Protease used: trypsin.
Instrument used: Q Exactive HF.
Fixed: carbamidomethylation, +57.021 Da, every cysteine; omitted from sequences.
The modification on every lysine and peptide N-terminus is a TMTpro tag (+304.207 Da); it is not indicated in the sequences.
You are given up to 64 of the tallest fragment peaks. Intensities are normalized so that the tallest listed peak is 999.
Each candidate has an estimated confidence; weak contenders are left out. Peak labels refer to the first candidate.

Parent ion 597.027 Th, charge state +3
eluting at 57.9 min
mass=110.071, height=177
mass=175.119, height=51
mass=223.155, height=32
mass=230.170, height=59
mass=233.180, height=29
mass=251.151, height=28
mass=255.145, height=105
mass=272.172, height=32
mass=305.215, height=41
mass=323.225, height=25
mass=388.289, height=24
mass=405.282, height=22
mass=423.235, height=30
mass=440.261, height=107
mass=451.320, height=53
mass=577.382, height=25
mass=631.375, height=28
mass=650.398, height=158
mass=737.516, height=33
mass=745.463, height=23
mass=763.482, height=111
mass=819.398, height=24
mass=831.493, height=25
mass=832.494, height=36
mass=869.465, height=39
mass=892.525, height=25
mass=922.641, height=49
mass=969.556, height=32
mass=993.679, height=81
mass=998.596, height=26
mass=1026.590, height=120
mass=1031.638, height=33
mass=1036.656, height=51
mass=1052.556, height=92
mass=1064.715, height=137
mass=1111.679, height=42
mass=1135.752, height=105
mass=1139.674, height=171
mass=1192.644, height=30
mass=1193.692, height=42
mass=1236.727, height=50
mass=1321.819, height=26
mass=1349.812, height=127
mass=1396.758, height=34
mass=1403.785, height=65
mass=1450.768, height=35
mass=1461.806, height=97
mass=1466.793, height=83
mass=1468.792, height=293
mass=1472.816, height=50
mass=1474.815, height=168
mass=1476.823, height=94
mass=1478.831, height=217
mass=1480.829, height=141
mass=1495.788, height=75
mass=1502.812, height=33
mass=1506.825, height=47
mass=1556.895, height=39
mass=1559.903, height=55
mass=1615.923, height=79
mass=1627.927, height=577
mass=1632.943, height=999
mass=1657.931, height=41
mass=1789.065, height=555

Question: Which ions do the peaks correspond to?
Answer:
- 175.119: y1 +R
- 272.172: y2 +P
- 440.261: y4 +PA
- 650.398: y6 +PI
- 763.482: y7 +L
- 892.525: y8 +E
- 1052.556: y9 +C
- 737.516: b1 +K
- 1026.590: b3 +CE
- 1139.674: b4 +L
- 1236.727: b5 +P
- 1349.812: b6 +I
- 255.145: y2-NH3
- 423.235: y4-NH3
- 998.596: a3
- 1111.679: a4
- 1321.819: a6
- 1789.065: p
- 305.215: cleaved tag

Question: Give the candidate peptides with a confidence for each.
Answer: KCELPIPAPR
Confidence in the match: almost certain
Alternative assignments: none

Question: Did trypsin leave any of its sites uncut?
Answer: missed=1; after K1.

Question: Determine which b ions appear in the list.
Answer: b1, b3, b4, b5 and b6.

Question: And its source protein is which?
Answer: Large ribosomal subunit protein uL4m (Mrpl4, A6JNM9), residues 50 to 59 (shared; other genes: 1).

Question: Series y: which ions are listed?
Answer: y1, y2, y4, y6, y7, y8 and y9.